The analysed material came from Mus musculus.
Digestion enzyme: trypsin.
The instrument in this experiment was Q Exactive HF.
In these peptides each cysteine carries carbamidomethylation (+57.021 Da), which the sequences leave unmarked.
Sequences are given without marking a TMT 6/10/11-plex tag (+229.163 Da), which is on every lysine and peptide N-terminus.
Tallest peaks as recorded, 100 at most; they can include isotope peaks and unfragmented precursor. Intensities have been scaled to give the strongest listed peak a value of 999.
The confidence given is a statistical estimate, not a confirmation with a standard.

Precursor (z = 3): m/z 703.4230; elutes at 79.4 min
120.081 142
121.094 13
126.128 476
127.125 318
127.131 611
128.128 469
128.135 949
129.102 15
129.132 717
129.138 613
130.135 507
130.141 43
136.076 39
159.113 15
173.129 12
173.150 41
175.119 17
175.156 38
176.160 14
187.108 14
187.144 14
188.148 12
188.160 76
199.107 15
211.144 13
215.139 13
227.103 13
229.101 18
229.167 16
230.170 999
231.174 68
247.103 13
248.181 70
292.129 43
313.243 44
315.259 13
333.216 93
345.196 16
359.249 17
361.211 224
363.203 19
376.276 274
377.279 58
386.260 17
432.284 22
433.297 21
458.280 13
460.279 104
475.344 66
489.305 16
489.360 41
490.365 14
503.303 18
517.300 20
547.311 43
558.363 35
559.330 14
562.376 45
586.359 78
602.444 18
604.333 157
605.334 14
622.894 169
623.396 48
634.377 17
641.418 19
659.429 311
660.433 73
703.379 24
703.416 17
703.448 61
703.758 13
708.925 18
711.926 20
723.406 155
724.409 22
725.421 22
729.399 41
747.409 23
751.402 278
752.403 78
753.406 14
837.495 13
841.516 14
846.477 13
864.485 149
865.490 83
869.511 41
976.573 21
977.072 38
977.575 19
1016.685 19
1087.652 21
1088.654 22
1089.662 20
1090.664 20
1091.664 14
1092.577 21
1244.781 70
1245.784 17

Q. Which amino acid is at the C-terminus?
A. The residue is lysine (K).

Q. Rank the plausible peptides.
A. MVSGFIPMKPSVK
Posterior probability: 99%

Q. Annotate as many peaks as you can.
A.
120.08: immonium F
126.13: reporter
127.13: reporter
127.13: reporter
128.13: reporter
128.14: reporter
129.13: reporter
129.14: reporter
130.14: reporter
130.14: reporter
159.11: internal VS-CO
187.11: internal VS
211.14: internal IP
229.10: internal PM
230.17: tag ion
231.17: tag ion iso1
292.13: internal SGF
333.22: a1
359.25: y1-NH3
361.21: b1
376.28: y1
377.28: y1 iso1
432.28: a2
460.28: b2
475.34: y2
489.31: internal MK
547.31: b3
562.38: y3
586.36: internal PMK
604.33: b4
605.33: b4 iso1
622.89: y7++
623.40: y7++ iso1
641.42: y4-H2O
659.43: y4
660.43: y4 iso1
723.41: a5
724.41: a5 iso1
751.40: b5
752.40: b5 iso1
753.41: b5 iso2
846.48: b6-H2O
864.49: b6
865.49: b6 iso1
869.51: internal PMKPSV
1016.69: y5
1092.58: b8
1244.78: y7
1245.78: y7 iso1